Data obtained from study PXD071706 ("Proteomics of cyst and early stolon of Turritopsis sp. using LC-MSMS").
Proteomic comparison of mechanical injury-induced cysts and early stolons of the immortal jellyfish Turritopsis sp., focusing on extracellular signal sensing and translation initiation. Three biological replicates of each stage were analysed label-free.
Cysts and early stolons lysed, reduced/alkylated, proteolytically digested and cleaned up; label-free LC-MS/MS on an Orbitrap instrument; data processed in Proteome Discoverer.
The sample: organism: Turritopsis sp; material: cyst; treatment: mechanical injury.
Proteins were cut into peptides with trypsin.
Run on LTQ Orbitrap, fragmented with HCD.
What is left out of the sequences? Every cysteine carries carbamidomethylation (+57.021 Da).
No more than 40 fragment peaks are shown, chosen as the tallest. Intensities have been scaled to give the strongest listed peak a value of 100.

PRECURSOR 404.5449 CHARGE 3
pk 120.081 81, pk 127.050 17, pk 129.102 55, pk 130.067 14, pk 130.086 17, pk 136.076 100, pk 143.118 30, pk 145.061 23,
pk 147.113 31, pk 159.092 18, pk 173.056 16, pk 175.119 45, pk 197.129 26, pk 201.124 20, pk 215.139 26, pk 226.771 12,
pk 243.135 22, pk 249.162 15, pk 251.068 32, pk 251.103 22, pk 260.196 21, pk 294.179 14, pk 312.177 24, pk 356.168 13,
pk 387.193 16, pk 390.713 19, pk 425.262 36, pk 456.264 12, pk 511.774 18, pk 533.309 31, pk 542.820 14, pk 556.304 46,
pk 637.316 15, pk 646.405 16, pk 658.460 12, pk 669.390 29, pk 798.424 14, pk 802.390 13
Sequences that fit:
- DGQIELMIHR (0.99)
PTMs: none
Formula: C51H86N16O16S
Theoretical neutral mass: 1210.6128 Da
Mass error: +0.0 ppm
Explained intensity: 29%
Residues the ladder does not order: D1-G2
Labelled peaks: y1 at 175.12, y2 at 312.18, y3 at 425.26, y4 at 556.30, y5 at 669.39, y6 at 798.42, y7²⁺ at 456.26, b2 at 173.06, y6-H2O²⁺ at 390.71, y8-NH3²⁺ at 511.77, a2 at 145.06